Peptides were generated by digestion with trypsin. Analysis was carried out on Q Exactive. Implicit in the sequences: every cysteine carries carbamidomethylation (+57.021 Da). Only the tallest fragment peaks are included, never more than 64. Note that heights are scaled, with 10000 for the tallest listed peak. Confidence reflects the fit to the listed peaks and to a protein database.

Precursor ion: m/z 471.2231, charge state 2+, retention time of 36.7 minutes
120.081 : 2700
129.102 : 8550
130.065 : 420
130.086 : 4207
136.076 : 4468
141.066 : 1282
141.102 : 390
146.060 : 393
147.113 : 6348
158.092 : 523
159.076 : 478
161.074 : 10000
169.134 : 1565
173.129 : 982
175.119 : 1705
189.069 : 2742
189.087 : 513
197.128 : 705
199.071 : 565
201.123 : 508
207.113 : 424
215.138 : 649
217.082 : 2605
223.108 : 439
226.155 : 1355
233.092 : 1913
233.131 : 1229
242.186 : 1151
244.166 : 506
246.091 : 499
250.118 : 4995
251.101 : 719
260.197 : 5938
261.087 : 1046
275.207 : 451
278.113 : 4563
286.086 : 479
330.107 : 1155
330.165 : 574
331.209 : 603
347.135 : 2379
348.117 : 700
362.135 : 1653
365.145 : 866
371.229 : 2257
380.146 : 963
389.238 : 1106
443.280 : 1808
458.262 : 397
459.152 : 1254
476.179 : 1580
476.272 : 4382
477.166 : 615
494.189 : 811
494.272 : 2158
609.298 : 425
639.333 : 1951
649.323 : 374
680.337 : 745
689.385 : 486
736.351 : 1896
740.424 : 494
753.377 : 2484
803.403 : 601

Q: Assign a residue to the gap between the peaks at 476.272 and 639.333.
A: It works out to 163.061, which fits tyrosine (Y) (residue mass 163.063).

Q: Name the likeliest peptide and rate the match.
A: GMNYSELK (almost certain)

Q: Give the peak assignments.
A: 129.102 (y1-H2O), 130.086 (y1-NH3), 136.076 (imm. Y), 147.113 (y1), 161.074 (a2), 189.069 (b2), 189.087 (internal SE-CO), 199.071 (internal SE-H2O), 217.082 (internal SE), 223.108 (internal YS-CO), 233.092 (internal YS-H2O), 242.186 (y2-H2O), 246.091 (internal MN), 250.118 (internal NY-CO), 251.101 (internal YS), 260.197 (y2), 278.113 (internal NY), 286.086 (b3-NH3), 330.165 (internal SEL), 347.135 (internal NYS-H2O), 362.135 (internal YSE-H2O), 365.145 (internal NYS), 371.229 (y3-H2O), 380.146 (internal YSE), 389.238 (y3), 458.262 (y4-H2O), 476.272 (y4), 494.189 (internal NYSE), 639.333 (y5), 736.351 (y6-NH3), 753.377 (y6)